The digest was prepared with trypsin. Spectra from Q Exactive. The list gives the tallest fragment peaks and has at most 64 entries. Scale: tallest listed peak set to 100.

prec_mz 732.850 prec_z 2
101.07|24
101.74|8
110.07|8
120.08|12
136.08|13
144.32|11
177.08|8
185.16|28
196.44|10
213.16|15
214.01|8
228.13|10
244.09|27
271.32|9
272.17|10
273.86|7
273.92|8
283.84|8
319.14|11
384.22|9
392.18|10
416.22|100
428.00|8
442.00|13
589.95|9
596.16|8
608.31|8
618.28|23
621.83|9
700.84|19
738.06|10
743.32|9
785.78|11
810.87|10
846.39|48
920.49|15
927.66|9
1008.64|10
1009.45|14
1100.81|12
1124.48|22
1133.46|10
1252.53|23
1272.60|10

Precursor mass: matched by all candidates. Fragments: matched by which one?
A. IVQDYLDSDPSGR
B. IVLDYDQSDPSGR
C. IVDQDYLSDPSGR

It's A: IVQDYLDSDPSGR.

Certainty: very strong
Assignments: immonium Q at 101.07; immonium Y at 136.08; a2 at 185.16; b2 at 213.16; VQ internal at 228.13; QD internal at 244.09; DYL internal at 392.18; y4 at 416.22; y6 at 618.28; y8 at 846.39; y9 at 1009.45; y10 at 1124.48; y11 at 1252.53